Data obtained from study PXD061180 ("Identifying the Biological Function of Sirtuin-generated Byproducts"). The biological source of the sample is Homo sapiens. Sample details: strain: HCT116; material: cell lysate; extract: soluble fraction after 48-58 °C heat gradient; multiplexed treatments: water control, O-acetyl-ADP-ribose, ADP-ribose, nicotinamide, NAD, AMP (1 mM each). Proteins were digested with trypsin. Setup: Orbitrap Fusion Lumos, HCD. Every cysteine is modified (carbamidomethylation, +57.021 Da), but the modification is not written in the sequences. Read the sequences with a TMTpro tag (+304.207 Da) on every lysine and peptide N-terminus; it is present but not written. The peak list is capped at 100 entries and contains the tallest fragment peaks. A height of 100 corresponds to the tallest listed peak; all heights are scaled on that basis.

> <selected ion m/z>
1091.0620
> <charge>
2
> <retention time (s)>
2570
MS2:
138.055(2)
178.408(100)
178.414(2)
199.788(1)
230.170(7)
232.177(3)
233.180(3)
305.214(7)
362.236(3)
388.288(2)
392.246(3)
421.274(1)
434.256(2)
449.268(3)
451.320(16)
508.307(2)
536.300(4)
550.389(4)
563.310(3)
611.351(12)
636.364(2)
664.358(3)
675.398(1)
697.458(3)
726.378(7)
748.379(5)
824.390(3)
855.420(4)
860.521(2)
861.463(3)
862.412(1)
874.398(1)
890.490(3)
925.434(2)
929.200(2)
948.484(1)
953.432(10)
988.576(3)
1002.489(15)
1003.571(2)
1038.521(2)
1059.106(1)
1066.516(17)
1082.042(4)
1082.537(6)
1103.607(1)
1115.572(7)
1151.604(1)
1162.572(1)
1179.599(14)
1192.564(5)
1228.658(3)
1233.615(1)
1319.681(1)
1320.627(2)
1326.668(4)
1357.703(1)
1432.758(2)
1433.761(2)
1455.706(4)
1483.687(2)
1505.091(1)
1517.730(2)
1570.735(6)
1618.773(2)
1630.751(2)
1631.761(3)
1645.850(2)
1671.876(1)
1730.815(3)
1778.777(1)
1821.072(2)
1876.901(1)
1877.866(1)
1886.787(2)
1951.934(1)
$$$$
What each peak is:
- intact tag, 305.21
- b1, 392.25
- a2, 421.27
- b2, 449.27
- y1, 451.32
- a3, 508.31
- b3, 536.30
- y2, 550.39
- y3, 697.46
- b5, 748.38
- y4, 860.52
- b6, 861.46
- y5, 988.58
- y6, 1103.61
- b9, 1192.56
- y8, 1319.68
- b10, 1320.63
- y9, 1432.76
- y9 13C, 1433.76
- b11, 1483.69
- b12, 1630.75
- b12 13C, 1631.76
Proposed sequence: SGSPDLSEDQYFVK as its M+1 isotope
Est. probability: 0.90
Modified residues: only the fixed ones
Molecular formula: C85[13C]14H152N18[15N]4O32
Calculated monoisotopic mass: 2179.1294 Da
Share of listed intensity explained: 21%
Bonds covered: 11 of 13
Protein match: GRB2-associated and regulator of MAPK protein 1 (GAREM1, Q9H706)
Protein positions: 757-770
Precursor neutral mass: 2180.109 Da (M+1 peak)
Order not shown by the fragments: P4-D5, S7-E8